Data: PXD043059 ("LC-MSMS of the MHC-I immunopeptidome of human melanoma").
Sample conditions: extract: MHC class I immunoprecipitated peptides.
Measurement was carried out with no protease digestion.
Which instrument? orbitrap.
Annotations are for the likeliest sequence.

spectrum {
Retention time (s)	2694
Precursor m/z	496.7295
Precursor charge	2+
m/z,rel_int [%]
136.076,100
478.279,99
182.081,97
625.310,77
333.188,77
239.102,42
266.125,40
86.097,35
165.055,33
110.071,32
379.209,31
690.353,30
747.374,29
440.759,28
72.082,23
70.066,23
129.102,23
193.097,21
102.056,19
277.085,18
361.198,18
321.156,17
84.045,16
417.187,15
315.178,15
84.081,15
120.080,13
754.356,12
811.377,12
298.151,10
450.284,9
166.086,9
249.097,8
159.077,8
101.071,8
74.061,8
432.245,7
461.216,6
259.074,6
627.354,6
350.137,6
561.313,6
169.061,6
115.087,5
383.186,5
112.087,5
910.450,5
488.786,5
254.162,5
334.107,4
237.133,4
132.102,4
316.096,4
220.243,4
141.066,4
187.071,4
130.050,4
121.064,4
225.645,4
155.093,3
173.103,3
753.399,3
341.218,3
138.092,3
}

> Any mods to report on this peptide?
Yes (oxidation on M5).

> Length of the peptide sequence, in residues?
Number of residues: 8.

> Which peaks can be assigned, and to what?
72.082 = immonium V, 84.045 = immonium E-H2O, 86.097 = immonium L/I, 101.071 = immonium Q, 102.056 = immonium E, 110.071 = immonium H, 136.076 = immonium Y, 159.077 = int. EG-CO, 169.061 = int. EG-H2O, 182.081 = y1, 187.071 = int. EG, 239.102 = y2, 249.097 = b2-NH3, 259.074 = int. M[Oxidation]E-H2O, 266.125 = b2, 277.085 = int. M[Oxidation]E, 316.096 = int. M[Oxidation]EG-H2O, 334.107 = int. M[Oxidation]EG, 341.218 = int. QLV, 350.137 = y3-H2O, 361.198 = b3-H2O, 379.209 = b3, 450.284 = a4, 478.279 = b4, 561.313 = b5-CH4SO, 625.310 = b5, 690.353 = b6-CH4SO, 747.374 = b7-CH4SO, 754.356 = b6, 811.377 = b7

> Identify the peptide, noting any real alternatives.
* HQLVM[Oxidation]EGY [99%]

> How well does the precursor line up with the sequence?
+1.1 ppm, based on a calculated m/z of 496.7289.

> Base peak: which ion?
The annotation at m/z 136.076 is immonium Y, which stands for the immonium ion of tyrosine.